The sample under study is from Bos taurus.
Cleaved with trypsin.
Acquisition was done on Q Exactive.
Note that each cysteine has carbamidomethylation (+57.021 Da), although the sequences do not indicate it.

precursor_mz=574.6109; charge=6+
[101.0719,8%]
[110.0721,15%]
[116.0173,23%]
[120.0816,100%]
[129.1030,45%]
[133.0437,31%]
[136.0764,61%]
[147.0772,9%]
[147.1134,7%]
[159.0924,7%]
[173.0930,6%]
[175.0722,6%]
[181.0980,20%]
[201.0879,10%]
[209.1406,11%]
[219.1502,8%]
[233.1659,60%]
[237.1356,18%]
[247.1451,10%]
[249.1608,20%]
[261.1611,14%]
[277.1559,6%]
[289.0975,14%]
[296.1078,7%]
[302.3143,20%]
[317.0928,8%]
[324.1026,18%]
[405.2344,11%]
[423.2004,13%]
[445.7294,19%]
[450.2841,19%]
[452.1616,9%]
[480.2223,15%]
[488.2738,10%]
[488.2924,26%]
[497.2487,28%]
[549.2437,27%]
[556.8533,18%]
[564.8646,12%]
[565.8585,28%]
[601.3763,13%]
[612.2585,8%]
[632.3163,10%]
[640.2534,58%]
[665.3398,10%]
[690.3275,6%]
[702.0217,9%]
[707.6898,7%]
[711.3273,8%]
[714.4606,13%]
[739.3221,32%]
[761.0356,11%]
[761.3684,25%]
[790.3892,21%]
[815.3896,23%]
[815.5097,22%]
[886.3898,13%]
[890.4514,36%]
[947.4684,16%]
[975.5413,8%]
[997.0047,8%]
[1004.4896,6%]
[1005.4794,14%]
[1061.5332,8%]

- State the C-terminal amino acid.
  Lysine, K.

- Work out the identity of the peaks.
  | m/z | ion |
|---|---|
| 147.1134 | y1 +K |
| 450.2841 | y3 +FR |
| 890.4514 | y7 |
| 445.7294 | y7 2+ |
| 1005.4794 | y8 +D |
| 790.3892 | y12 2+ |
| 947.4684 | y15 2+ +GEK |
| 997.0047 | y16 2+ +V |
| 707.6898 | y17 3+ +Q |
| 761.0356 | y18 3+ +C |
| 815.3896 | y19 3+ +Y |
| 237.1356 | b2 +HV |
| 423.2004 | b4 +GE |
| 480.2223 | b5 +G |
| 640.2534 | b6 +C |
| 739.3221 | b7 +V |
| 886.3898 | b8 +F |
| 129.1030 | y1-H2O |
| 209.1406 | a2 |
| 612.2585 | a6 |
| 711.3273 | a7 |
| 219.1502 | internal VF-CO |
| 233.1659 | internal FI-CO |
| 247.1451 | internal VF |
| 249.1608 | internal IY-CO |
| 261.1611 | internal FI |
| 277.1559 | internal IY |
| 289.0975 | internal CQ |
| 296.1078 | internal YC-CO |
| 324.1026 | internal YC |
| 452.1616 | internal YCQ |
| 690.3275 | internal PYWKD |
| 101.0719 | Q immonium |
| 110.0721 | H immonium |
| 120.0816 | F immonium |
| 133.0437 | C(cam) immonium |
| 136.0764 | Y immonium |
| 159.0924 | W immonium |
| 761.3684 | y18 3+ M+1 |

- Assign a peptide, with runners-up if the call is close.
  HVGEGCVFIYCQVGEKPYWKDPNNDFRK (very strong, 99%)